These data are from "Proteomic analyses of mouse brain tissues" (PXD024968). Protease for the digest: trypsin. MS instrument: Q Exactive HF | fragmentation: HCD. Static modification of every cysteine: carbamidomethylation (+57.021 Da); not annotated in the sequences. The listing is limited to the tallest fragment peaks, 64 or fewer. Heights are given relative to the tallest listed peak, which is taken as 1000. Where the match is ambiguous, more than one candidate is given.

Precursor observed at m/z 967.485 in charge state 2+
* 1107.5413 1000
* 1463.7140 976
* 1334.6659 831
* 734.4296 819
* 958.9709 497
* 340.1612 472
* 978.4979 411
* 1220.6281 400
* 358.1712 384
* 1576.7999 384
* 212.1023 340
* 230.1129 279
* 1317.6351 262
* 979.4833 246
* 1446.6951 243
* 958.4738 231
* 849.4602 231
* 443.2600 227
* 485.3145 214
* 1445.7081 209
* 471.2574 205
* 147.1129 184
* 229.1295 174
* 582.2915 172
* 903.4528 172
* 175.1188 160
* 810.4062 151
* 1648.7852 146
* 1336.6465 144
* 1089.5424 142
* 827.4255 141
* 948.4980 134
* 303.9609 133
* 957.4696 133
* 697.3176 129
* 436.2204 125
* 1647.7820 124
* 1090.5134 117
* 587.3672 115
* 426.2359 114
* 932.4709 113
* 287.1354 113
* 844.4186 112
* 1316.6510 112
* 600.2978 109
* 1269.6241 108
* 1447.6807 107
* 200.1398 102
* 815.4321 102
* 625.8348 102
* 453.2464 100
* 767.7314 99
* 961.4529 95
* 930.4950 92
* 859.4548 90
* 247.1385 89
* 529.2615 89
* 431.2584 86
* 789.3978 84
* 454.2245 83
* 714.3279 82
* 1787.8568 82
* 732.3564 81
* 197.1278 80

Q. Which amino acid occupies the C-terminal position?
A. The residue is lysine (K).

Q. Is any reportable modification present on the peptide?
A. No, nothing to report.

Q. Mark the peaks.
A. 147.1129 -> y1 +K, 431.2584 -> y4 +NGL, 587.3672 -> y5 +R, 734.4296 -> y6 +F, 849.4602 -> y7 +D, 978.4979 -> y8 +E, 1107.5413 -> y9 +E, 1220.6281 -> y10 +I, 1334.6659 -> y11 +N, 1463.7140 -> y12 +E, 732.3564 -> y12++, 1576.7999 -> y13 +I, 903.4528 -> y15++ +TQ, 230.1129 -> b3 +AGT, 358.1712 -> b4 +Q, 471.2574 -> b5 +I, 600.2978 -> b6 +E, 827.4255 -> b8 +NI, 1787.8568 -> b16, 1089.5424 -> y9-H2O, 1090.5134 -> y9-NH3, 1316.6510 -> y11-H2O, 1317.6351 -> y11-NH3, 1445.7081 -> y12-H2O, 1446.6951 -> y12-NH3, 844.4186 -> y14-NH3++, 212.1023 -> b3-H2O, 340.1612 -> b4-H2O, 453.2464 -> b5-H2O, 454.2245 -> b5-NH3, 582.2915 -> b6-H2O, 697.3176 -> b7-NH3, 810.4062 -> b8-NH3, 443.2600 -> a5, 958.4738 -> precursor-H2O++, 958.9709 -> precursor-NH3++, 287.1354 -> int GTQ

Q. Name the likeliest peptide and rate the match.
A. AGTQIENIEEDFRNGLK
Match confidence: 99%

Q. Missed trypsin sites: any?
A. 1, C-terminal to R13.

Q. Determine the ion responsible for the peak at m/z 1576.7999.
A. m/z 1576.7999 is y13: the last 13 residues (IENIEEDFRNGLK), charge 1+.

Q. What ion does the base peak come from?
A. m/z 1107.5413 is assigned as y9, that is, the last 9 residues (EEDFRNGLK), charge 1+.